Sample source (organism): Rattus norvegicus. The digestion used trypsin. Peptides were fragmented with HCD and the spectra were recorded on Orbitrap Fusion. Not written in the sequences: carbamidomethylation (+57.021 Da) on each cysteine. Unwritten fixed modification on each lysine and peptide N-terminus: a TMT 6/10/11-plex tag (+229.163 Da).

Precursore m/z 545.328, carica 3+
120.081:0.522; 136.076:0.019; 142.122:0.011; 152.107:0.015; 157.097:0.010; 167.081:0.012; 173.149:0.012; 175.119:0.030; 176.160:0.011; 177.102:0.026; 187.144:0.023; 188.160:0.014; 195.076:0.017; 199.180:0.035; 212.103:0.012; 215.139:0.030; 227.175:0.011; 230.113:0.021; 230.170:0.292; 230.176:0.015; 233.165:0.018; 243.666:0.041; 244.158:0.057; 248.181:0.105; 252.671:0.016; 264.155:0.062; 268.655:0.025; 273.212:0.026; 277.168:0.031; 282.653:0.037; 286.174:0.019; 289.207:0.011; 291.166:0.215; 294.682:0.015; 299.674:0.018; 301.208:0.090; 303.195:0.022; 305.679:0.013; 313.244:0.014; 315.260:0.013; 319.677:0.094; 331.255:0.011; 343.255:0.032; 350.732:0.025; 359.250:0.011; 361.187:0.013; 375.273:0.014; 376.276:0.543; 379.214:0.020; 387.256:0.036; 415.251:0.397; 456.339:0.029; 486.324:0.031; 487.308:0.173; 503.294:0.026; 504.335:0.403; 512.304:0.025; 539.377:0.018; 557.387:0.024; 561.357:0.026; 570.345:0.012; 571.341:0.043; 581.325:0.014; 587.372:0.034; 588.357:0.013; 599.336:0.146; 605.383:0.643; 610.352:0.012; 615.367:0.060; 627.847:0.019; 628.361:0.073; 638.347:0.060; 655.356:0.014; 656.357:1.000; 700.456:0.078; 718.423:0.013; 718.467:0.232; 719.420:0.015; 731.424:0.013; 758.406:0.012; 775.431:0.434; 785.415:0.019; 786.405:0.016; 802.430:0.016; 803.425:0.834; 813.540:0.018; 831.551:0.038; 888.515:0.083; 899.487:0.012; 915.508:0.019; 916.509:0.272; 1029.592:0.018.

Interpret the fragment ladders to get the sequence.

The precursor m/z of 545.328 at charge 3+ translates to a neutral mass of 1632.962 Da.

Series: y; read from: C-terminus; start: water plus a proton (19.018):
y1 376.276: +357.258 = K(+229.16)
y2 504.335: +128.059 = Q
y3 605.383: +101.048 = T
y4 718.467: +113.084 = L/I
y5 831.551: +113.084 = L/I
From: last y ion; to: whole peptide (MH+); difference: 802.42 = a stretch that the mass alone does not identify

The b series goes from the N-terminus, and its starting value is a proton (1.007):
b1 301.208: +300.201 = A with the terminal +229.16
b2 415.251: +114.043 = N
b3 512.304: +97.053 = P
b4 599.336: +87.032 = S
b5 656.357: +57.021 = G
b6 803.425: +147.068 = F
b7 916.509: +113.084 = L/I
b8 1029.592: +113.083 = L/I
From the final b ion to the full peptide (MH+, water subtracted): 586.37 = a stretch that the mass alone does not identify

This spectrum was matched to ANPSGFLLTQK, which has a computed mass of 1632.960 Da. The masses do not tell L from I, so that choice is not read from the ladders.

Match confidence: confident
Annotated peaks: 656.36 b5 | 803.43 b6 | 605.38 y3 | 376.28 y1 | 120.08 Imm-F | 775.43 a6 | 504.34 y2 | 415.25 b2 | 230.17 whole tag | 916.51 b7 | 718.47 y4 | 487.31 y2-17 | 599.34 b4 | 301.21 b1 | 888.52 a7 | 700.46 y4-18 | 628.36 a5 | 638.35 b5-18 | 244.16 y2-17^2 | 571.34 a4 | 831.55 y5 | 387.26 a2 | 199.18 internal LL-28 | 587.37 y3-18 | 486.32 y2-18 | 215.14 internal LT | 273.21 a1 | 350.73 y4-18^2 | 512.30 b3 | 187.14 internal LT-28 | 303.20 y3^2 | 230.11 internal TQ | 785.42 b6-18 | 813.54 y5-18 | 1029.59 b8 | 786.41 b6-17 | 252.67 y2^2 | 294.68 y3-17^2 | 581.33 b4-18 | 588.36 y3-17 | 899.49 b7-17 | 212.10 internal NP | 227.18 internal LL | 359.25 y1-17